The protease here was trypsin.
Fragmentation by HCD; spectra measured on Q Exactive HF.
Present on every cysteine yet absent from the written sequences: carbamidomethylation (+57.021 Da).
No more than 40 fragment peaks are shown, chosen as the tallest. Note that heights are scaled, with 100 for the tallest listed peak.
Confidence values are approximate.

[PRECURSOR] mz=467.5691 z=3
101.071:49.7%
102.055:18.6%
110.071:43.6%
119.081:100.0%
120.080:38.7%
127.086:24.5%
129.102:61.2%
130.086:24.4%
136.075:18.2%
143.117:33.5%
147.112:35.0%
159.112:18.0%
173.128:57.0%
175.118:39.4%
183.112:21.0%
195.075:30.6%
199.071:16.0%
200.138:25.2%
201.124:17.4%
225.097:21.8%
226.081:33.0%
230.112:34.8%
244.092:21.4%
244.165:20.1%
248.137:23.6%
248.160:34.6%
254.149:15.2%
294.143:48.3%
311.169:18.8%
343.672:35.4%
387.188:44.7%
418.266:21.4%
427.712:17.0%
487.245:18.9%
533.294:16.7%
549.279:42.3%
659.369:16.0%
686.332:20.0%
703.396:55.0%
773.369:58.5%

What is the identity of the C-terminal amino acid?
R = arginine.

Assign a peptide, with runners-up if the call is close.
ENIATVSHCITR (99%)

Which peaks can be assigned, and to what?
a1	102.055
immonium H	110.071
y1	175.118
b2-18	226.081
b2	244.092
y5^2	343.672
y6^2	387.188
y8^2	487.245
y4	549.279
y5	686.332
y6	773.369

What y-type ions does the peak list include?
y1, y4, y5, y6 and y8.

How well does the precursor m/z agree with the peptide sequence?
Error in ppm: -1.7 (calculated m/z 467.5699).